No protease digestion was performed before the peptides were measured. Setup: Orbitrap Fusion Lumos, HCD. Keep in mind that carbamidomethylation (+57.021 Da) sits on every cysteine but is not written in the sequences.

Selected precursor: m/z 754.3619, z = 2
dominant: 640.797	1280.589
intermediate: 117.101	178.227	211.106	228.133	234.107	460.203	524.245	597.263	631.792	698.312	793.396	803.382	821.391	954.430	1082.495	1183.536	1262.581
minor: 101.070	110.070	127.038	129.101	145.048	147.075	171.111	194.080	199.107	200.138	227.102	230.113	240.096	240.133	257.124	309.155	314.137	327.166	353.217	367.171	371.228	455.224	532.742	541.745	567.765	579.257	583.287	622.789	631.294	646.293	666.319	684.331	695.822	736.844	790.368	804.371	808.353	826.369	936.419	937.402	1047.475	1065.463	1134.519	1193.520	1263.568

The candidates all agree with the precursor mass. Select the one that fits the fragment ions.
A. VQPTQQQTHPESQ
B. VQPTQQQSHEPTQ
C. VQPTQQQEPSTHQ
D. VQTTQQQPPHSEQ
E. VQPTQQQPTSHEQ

Answer: A (VQPTQQQTHPESQ).

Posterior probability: 99%
Interpreted peaks: Imm-Q 101.070; Imm-H 110.070; y1 147.075; int. PT-CO 171.111; int. PT 199.107; a2 200.138; b2-NH3 211.106; int. PE 227.102; b2 228.133; int. TQ 230.113; y2 234.107; int. QQ 257.124; int. QPT-H2O 309.155; int. PES 314.137; int. QPT 327.166; int. QTH 367.171; int. QPTQ 455.224; y4 460.203; y9-H2O++ 532.742; y9++ 541.745; y5-H2O 579.257; int. PTQQQ 583.287; y5 597.263; y11-H2O++ 631.792; y11++ 640.797; int. PTQQQT 684.331; y12-H2O++ 695.822; y6 698.312; y7-H2O 808.353; y7 826.369; y8-H2O 936.419; y8-NH3 937.402; y8 954.430; y9-NH3 1065.463; y9 1082.495; y10 1183.536; y11-H2O 1262.581; y11-NH3 1263.568; y11 1280.589